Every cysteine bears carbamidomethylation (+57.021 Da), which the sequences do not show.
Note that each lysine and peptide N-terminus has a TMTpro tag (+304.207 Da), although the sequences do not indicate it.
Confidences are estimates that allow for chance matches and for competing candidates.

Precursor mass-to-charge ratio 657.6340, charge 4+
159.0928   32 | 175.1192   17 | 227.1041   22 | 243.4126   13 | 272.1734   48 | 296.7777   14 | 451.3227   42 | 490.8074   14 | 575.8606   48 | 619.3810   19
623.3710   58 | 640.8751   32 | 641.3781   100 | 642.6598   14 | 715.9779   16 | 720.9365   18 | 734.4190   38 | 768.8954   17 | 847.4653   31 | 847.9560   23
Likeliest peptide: KNEGLMWPELVVGDK
Conf.: confident
Theoretical neutral mass: 2626.4974 Da | Precursor mass error: +3.6 ppm | Intensity explained: 63% | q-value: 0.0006
Marked peaks: 159.0928 = immonium W, 227.1041 = PE internal, 451.3227 = y1, 490.8074 = b3^2, 575.8606 = b5^2, 623.3710 = y3, 641.3781 = b6^2, 734.4190 = b7^2, 847.4653 = b9^2

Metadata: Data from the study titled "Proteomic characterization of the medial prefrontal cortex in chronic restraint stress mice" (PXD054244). The material is from Mus musculus. Sample details: material: medial prefrontal cortex. Peptides were produced with trypsin as the protease. Acquired on Orbitrap Fusion Lumos.